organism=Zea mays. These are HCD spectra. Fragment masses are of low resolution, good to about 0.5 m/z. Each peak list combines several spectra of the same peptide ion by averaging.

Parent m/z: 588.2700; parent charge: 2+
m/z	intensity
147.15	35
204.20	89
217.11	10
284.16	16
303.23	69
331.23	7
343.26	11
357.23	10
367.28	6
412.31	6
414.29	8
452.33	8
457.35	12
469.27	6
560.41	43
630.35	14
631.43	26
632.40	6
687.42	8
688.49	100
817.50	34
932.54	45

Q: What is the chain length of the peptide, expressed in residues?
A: Residues: 12.

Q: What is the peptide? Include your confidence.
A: GGEDEGAAWVGK
Match probability: 99%

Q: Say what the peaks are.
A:
m/z 147.15: y1
m/z 204.20: y2
m/z 303.23: y3
m/z 560.41: y5
m/z 631.43: y6
m/z 688.49: y7
m/z 817.50: y8
m/z 932.54: y9
m/z 687.42: b8
m/z 331.23: a4
m/z 632.40: y6 13C

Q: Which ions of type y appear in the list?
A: y1, y2, y3, y5, y6, y7, y8 and y9.

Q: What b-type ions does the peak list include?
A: b8.

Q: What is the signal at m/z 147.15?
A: The ion observed at m/z 147.15 is y1. It represents the last residue (K), charge 1+.